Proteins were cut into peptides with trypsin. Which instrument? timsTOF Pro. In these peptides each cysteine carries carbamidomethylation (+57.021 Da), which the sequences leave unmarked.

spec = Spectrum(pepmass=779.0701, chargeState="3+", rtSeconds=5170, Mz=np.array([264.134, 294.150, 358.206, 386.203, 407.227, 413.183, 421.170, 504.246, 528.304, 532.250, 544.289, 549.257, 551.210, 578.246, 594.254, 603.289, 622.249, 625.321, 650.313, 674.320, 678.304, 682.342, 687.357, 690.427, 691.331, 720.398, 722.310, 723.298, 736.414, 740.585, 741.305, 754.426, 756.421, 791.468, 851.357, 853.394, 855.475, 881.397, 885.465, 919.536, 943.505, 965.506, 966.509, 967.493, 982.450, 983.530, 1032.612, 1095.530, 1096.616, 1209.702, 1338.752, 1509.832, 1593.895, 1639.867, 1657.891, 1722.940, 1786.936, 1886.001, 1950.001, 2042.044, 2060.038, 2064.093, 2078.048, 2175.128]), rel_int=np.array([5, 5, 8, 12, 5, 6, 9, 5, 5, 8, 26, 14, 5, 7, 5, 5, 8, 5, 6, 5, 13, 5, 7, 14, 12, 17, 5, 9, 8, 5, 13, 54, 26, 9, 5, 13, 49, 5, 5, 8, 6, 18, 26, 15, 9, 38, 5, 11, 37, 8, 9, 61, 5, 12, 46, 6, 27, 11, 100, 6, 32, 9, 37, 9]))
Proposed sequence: GSLQYEFATEILQTPIHLM(ox)K
Estimated probability: 99%
PTMs: oxidation on M19
Molecular formula: C106H167N25O32S
Mass error: -1.9 ppm
Bond coverage: 14 of 19
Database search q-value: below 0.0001
Observed mass: 2334.188 Da
Labelled peaks:
ion	m/z
y16	1950.001
y6	754.426
y7	855.475
y14	1657.891
y8	983.530
y9	1096.616
y17	2078.048
y17-H2O	2060.038
y15	1786.936
y8-NH3	966.509
y4	544.289
y12++	720.398
y6-CH4SO	690.427
b6	678.304
b4	386.203
y14-H2O	1639.867
y16-CH4SO	1886.001
y11	1338.752
int(QYE)	421.170
y8-CH4SO	919.536
a4	358.206
y10	1209.702
a6	650.313
b18	2042.044
y15-CH4SO	1722.940
y2	294.150
y9-CH4SO	1032.612
y14-CH4SO	1593.895
y3	407.227
y4-NH3++	264.134
y15-NH3++	885.465